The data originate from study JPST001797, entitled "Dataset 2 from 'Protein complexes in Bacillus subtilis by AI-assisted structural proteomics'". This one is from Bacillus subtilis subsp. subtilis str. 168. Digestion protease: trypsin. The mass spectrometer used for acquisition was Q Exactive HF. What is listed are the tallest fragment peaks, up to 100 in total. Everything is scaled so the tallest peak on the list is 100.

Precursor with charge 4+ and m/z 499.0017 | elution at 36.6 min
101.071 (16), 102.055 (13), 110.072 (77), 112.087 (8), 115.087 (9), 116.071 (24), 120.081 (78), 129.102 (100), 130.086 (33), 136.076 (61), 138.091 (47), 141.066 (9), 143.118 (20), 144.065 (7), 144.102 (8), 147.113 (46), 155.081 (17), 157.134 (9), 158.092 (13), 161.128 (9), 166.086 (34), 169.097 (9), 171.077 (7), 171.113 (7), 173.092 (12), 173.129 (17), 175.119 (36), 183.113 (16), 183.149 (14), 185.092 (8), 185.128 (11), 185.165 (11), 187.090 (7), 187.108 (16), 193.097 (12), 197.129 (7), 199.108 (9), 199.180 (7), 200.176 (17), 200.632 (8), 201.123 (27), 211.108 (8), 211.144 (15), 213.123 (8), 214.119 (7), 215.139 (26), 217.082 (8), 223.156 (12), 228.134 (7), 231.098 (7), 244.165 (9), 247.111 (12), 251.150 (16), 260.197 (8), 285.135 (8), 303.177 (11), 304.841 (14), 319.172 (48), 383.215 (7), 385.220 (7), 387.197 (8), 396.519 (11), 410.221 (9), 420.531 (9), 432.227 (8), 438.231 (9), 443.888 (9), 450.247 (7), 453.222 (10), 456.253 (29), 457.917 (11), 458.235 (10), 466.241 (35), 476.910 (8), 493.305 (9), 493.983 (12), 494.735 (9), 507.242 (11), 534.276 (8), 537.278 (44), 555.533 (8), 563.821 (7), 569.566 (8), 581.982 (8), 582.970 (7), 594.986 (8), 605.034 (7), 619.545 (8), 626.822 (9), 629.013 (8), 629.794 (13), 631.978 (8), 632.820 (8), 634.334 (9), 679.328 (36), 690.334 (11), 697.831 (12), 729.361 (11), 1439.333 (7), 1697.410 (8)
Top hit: VM[+15.9949]FPIHDHHGAVVAFSGR
Confidence: very strong
Lower-ranked matches: nothing close
Formula: C90H133N27O23S
Calculated monoisotopic mass: 1991.9788 Da
Precursor error: -0.6 ppm
Bonds covered: 9 of 17
Protein's organism: Bacillus subtilis
Order taken from the database: F3-G10, S16-G17
Fragment assignments: 110.072: H immonium, 112.087: R-NH3 immonium, 120.081: F immonium, 158.092: y1-NH3, 175.119: y1, 183.113: b2-CH4SO, 228.134: GAV internal, 247.111: b2, 319.172: y3, 396.519: b10³⁺, 453.222: b12³⁺, 466.241: y4, 537.278: y5, 582.970: y16³⁺, 629.794: b11²⁺, 631.978: y17³⁺, 679.328: b12²⁺